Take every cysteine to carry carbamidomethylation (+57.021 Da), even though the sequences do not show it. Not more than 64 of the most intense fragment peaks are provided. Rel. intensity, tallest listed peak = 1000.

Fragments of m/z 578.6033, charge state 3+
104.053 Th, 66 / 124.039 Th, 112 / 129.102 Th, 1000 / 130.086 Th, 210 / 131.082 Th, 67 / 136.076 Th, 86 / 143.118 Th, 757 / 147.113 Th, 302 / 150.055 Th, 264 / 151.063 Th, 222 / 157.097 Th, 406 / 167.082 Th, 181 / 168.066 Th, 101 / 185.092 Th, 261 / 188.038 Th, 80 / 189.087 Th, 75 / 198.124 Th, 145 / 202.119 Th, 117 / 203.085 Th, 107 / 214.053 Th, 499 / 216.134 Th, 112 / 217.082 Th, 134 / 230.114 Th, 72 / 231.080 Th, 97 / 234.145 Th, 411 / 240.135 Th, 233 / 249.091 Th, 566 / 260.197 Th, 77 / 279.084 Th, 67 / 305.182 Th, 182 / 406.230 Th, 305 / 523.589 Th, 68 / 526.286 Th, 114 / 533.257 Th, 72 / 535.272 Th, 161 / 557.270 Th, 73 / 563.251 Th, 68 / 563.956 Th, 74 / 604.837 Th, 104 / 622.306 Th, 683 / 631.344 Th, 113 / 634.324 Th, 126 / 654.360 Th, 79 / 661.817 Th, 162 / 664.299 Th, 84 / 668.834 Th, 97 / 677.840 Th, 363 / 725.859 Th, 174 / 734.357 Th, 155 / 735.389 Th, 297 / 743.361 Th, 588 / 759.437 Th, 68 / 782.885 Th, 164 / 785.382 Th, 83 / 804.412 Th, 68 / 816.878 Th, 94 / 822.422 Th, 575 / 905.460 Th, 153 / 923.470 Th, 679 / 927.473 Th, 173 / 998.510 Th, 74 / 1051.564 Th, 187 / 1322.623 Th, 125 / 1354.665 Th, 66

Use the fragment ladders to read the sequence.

From precursor m/z 578.6033 and charge 3+, the neutral mass comes to 1732.788 Da.

y ions: C-terminus first, starting mass water plus a proton (19.018):
y1 147.113: +128.095 = K
y2 234.145: +87.032 = S
y3 305.182: +71.037 = A
y4 406.230: +101.048 = T
y5 535.272: +129.042 = E
y6 622.306: +87.034 = S
y7 735.389: +113.083 = L/I
y8 822.422: +87.033 = S
y9 923.470: +101.048 = T
y10 1051.564: +128.094 = K
y(n) 1354.665: +303.101 = a gap, not read here
Step from the final y ion to the whole peptide (MH+): 379.13 = a gap, not read here

These steps get as far as <379.13><303.101>KTSLSETASK, leaving the gaps open. L = Leu or Ile.

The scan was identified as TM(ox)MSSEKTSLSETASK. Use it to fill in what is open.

379.13 Da is TM(ox)M, whose residues add up to 379.124.
303.101 Da is SSE, whose residues add up to 303.107.
Total: 1732.786 Da calculated, 1732.788 Da from the precursor.

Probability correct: 99%
Ions assigned: 147.113 = y1 | 234.145 = y2 | 305.182 = y3 | 406.230 = y4 | 535.272 = y5 | 622.306 = y6 | 735.389 = y7 | 822.422 = y8 | 923.470 = y9 | 1051.564 = y10 | 526.286 = y10++ | 634.324 = y12++ | 1354.665 = y13 | 677.840 = y13++ | 743.361 = y14++ | 816.878 = y15++ | 249.091 = b2 | 129.102 = y1-H2O | 130.086 = y1-NH3 | 216.134 = y2-H2O | 804.412 = y8-H2O | 905.460 = y9-H2O | 668.834 = y13-H2O++ | 734.357 = y14-H2O++ | 185.092 = b2-CH4SO | 231.080 = b2-H2O | 557.270 = p-CH4SO+++ | 189.087 = internal-TS | 217.082 = internal-SE | 279.084 = internal-M(ox)M | 104.053 = immonium M